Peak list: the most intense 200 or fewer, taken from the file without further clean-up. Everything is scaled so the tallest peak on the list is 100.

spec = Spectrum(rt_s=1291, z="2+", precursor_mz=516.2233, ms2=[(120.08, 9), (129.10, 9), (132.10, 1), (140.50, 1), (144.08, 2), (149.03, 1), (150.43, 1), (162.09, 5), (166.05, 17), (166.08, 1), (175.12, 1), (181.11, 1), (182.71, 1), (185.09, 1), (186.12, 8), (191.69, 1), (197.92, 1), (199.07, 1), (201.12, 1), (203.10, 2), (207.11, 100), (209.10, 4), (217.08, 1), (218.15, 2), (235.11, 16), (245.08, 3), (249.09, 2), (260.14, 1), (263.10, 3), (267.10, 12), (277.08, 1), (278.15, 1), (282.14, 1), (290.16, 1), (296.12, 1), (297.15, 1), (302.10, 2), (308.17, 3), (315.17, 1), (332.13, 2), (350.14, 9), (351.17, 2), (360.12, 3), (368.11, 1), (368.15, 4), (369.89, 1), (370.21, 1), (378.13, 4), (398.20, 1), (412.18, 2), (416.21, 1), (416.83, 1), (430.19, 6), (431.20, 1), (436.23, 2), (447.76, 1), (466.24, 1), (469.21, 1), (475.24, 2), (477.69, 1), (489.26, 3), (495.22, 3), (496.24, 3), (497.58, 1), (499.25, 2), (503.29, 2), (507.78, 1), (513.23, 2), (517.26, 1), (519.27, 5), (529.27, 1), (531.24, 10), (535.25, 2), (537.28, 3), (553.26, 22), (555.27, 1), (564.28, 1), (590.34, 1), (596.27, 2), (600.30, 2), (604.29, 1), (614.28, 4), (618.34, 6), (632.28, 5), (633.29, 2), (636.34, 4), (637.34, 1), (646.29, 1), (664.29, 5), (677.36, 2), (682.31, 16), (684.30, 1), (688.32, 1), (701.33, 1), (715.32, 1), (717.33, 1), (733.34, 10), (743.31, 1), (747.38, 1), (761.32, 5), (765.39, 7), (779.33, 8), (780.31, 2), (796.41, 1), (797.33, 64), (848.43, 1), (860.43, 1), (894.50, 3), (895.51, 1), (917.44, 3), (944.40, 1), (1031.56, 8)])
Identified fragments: y1 at 166.05; y2 at 267.10; y3 at 368.15; y4 at 496.24; y5 at 553.26; y6 at 682.31; y7 at 797.33; y8 at 944.40; b2 at 235.11; b3 at 350.14; b6 at 664.29; y2-CH4SO at 203.10; y2-H2O at 249.09; y5-CH4SO at 489.26; y5-H2O at 535.25; y7-CH4SO at 733.34; y7-H2O at 779.33; y7-NH3 at 780.31; b3-H2O at 332.13; a2 at 207.11; internal GK at 186.12; internal DE-CO at 217.08; internal DE at 245.08; internal FD at 263.10; internal EGK-H2O at 297.15; internal DEG at 302.10; internal EGK at 315.17; internal EGKT at 416.21; internal DEGK at 430.19; internal DEGK iso1 at 431.20
Peptide call: SFDEGKTTM[+15.9949] 99%
Mods: oxidation on M9
Elemental formula: C42H66N10O18S
Theoretical neutral mass: 1030.4277 Da
Protein match: Condensin-2 complex subunit H2 (NCAPH2, Q6IBW4)
Position in protein: 43-51
Protein's organism: Homo sapiens
Observed mass: 1030.432 Da
Looks chimeric with: HAVQTVETM[+15.9949], charge 2, m/z 516.25; its peaks: b2 at 209.10; b3 at 308.17; b4 at 436.23; b5 at 537.28; b6 at 636.34; b7 at 765.39

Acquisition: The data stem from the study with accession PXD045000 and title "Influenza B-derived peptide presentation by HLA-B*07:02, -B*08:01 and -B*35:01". Origin (species): Homo sapiens. Recorded for this sample: strain: C1R.B*35:01; material: B-lymphoblastoid cells; genotype: transfected with HLA-B*35:01; treatment: uninfected; extract: HLA class I peptides immunopurified with W6/32 antibody; fraction: pool 9. The peptides went into the measurement without being digested by a protease. Measured on Q Exactive.